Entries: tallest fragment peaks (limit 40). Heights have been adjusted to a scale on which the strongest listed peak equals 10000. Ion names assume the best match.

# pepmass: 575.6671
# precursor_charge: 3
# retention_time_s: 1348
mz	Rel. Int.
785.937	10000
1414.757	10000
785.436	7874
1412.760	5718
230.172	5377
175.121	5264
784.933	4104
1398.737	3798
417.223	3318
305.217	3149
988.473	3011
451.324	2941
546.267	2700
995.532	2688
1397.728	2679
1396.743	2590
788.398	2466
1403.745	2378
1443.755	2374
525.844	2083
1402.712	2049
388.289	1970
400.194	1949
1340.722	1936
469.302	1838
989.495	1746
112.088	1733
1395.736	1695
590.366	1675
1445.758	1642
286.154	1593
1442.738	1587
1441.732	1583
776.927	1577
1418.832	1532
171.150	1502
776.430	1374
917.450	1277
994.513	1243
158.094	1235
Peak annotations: y1 175.12, y3 417.22, y4 546.27, y6 788.40, y7 917.45, y8 988.47, b3 2+ 469.30, b4 2+ 525.84, b5 2+ 590.37, y1-NH3 158.09, y2-NH3 286.15, y3-NH3 400.19, R-NH3 immonium 112.09, whole tag 305.22
Putative peptide: (+304.21)-K(+304.21)AELEENQR
Chance of being right: 99%
Modifications: a TMTpro tag on the N-terminus and a TMTpro tag on K1; Theoretical neutral mass: 1723.9714 Da; Intensity explained: 28%; Bond coverage: 7 of 8; From protein: Transcriptional regulator ATRX (Atrx, Q61687); Species: Mus musculus

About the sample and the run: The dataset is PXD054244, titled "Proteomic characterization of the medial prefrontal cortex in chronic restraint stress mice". Species of origin: Mus musculus. Sample details: material: medial prefrontal cortex. Peptides were produced with trypsin as the protease. Instrument for these spectra: Orbitrap Fusion Lumos.